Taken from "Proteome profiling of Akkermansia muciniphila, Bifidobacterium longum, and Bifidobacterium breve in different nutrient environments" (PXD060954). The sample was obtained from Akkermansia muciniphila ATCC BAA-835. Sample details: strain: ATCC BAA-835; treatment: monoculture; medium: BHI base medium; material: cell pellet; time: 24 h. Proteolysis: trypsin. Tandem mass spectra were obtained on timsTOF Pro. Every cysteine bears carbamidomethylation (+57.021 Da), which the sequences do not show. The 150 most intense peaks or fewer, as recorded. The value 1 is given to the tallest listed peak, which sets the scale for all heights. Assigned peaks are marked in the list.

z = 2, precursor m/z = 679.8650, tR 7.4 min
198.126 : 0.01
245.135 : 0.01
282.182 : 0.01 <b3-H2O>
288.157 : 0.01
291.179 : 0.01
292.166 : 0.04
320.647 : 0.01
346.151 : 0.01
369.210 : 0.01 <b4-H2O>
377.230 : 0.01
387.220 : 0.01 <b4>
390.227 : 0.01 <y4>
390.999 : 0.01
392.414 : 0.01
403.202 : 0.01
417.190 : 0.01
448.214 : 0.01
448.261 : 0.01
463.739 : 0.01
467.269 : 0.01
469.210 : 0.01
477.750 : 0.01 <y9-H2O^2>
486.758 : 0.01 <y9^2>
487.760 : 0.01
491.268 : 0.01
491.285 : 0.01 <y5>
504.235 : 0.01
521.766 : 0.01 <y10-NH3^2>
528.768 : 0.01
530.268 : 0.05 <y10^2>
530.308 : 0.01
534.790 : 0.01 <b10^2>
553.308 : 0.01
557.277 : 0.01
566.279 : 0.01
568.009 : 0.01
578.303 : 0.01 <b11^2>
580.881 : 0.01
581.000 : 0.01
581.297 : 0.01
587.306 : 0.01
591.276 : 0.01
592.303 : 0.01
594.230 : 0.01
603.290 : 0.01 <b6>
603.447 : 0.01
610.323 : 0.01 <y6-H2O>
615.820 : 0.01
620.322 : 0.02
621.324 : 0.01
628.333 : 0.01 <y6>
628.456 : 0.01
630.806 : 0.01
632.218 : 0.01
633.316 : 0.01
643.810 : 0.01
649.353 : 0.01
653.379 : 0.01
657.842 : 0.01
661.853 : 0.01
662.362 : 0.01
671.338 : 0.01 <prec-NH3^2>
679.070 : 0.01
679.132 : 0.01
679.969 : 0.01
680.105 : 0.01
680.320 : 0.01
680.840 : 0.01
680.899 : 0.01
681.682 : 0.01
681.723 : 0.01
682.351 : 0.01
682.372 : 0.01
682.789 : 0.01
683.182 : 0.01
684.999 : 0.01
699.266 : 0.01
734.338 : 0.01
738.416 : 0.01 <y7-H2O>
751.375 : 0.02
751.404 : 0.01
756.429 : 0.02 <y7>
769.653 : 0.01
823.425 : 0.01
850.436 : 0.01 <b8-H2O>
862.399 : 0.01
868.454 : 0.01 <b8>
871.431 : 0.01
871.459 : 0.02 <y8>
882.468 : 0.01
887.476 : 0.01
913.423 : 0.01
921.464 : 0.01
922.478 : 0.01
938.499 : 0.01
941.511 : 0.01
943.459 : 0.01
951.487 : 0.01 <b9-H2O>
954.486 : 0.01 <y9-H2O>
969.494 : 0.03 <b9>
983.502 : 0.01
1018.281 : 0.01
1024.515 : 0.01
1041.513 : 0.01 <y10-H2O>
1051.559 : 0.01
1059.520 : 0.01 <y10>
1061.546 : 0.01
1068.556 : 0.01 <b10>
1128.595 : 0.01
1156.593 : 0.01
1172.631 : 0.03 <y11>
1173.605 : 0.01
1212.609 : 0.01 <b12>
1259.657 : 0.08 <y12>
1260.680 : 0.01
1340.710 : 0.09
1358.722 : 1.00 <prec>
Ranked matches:
1. VSLSTDKHTVSGK 0.99
Mods: none
Elemental formula: C57H99N17O21
Monoisotopic mass: 1357.7201 Da
Mass error: -3.5 ppm
Explained intensity: 73%
Bond coverage: 12 of 12
Organism: Akkermansia muciniphila